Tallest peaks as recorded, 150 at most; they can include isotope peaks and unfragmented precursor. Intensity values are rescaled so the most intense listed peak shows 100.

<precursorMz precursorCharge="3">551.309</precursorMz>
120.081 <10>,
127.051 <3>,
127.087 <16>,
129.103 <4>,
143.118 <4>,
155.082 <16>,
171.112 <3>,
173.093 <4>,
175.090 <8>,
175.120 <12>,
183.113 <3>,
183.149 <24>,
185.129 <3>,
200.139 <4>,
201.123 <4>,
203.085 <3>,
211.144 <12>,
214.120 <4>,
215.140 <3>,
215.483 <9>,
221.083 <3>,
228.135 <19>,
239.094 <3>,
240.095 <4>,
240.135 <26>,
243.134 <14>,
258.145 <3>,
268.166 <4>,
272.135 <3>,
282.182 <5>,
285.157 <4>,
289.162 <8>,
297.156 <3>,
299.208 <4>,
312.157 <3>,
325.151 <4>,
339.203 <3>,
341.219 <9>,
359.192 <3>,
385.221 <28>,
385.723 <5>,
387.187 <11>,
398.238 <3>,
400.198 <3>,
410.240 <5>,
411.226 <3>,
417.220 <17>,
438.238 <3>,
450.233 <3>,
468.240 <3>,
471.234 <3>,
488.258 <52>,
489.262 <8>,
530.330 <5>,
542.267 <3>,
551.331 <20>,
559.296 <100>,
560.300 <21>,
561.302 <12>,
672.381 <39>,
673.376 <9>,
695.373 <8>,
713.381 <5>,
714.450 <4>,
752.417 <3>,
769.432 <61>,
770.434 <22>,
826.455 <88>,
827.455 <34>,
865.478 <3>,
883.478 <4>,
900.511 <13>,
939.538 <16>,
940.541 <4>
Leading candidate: unidentified
Observed mass: 1650.905 Da

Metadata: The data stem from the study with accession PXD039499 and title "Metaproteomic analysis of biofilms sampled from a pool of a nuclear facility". Sample details: organism: biofilm bacterial community (Sphingomonas, Caulobacter, Acidovorax); material: biofilm scraped from pool wall; setting: storage pool for radioactive materials in a nuclear facility. Digested with trypsin. Spectra were acquired on Q Exactive HF.